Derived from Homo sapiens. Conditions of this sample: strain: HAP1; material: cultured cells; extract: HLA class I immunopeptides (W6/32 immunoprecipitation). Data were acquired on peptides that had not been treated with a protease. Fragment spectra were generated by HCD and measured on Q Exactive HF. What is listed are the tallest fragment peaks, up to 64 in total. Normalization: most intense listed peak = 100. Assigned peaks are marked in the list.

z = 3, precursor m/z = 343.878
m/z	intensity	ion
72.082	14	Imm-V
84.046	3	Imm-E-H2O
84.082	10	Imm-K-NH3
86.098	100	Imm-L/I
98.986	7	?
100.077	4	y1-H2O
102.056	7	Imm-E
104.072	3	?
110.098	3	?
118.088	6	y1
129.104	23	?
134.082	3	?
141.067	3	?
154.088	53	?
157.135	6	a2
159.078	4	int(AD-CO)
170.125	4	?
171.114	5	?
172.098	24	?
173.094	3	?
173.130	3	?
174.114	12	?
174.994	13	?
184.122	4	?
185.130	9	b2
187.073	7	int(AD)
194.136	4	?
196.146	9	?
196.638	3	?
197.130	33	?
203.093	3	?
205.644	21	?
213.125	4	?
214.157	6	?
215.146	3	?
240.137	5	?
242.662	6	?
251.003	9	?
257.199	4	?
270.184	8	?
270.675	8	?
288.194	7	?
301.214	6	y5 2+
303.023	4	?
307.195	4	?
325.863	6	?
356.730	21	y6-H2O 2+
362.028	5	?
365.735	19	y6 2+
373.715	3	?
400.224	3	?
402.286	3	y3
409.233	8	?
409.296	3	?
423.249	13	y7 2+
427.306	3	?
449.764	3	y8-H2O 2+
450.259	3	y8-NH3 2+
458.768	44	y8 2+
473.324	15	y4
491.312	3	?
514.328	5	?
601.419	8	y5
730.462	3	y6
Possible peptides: {"IADEKARKV": "99%"}
Molecular formula: C44H80N14O14 | Observed mass: 1028.612 Da